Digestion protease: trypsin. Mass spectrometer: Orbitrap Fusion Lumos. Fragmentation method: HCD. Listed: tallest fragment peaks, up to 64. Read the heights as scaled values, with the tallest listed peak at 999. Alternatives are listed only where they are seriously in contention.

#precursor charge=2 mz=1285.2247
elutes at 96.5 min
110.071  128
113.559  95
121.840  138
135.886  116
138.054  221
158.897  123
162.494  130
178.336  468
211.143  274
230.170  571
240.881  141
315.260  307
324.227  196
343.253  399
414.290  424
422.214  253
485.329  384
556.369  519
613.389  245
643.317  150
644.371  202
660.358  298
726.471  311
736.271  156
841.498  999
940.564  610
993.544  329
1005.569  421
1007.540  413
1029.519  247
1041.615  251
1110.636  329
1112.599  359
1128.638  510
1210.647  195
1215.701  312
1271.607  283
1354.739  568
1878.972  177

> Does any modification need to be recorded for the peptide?
Yes, it bears a TMT 6/10/11-plex tag on the N-terminus.

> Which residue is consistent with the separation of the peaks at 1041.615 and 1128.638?
It works out to 87.023, which fits serine (S) (residue mass 87.032).

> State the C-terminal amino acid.
L/I, leucine or isoleucine.

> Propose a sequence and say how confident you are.
[TMT6plex]-IAAAGLDVTSPEPLPTNHPLLTL
Posterior probability: 99%

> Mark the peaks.
| m/z | ion |
|---|---|
| 1005.569 | y9 |
| 1215.701 | y11 |
| 343.253 | b1 |
| 414.290 | b2 |
| 485.329 | b3 |
| 556.369 | b4 |
| 613.389 | b5 |
| 726.471 | b6 |
| 841.498 | b7 |
| 940.564 | b8 |
| 1041.615 | b9 |
| 1128.638 | b10 |
| 1354.739 | b12 |
| 1007.540 | b18 2+ |
| 1112.599 | b20 2+ |
| 1110.636 | b10-H2O |
| 315.260 | a1 |
| 211.143 | PL internal |
| 324.227 | PLL internal |
| 110.071 | imm. H |
| 230.170 | intact tag |

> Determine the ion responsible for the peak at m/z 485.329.
The ion at m/z 485.329 is b3, corresponding to the first 3 residues (IAA), charge 1+.

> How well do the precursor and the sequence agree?
Calc. m/z 1285.2256, error -0.7 ppm.

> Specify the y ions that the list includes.
y9 and y11.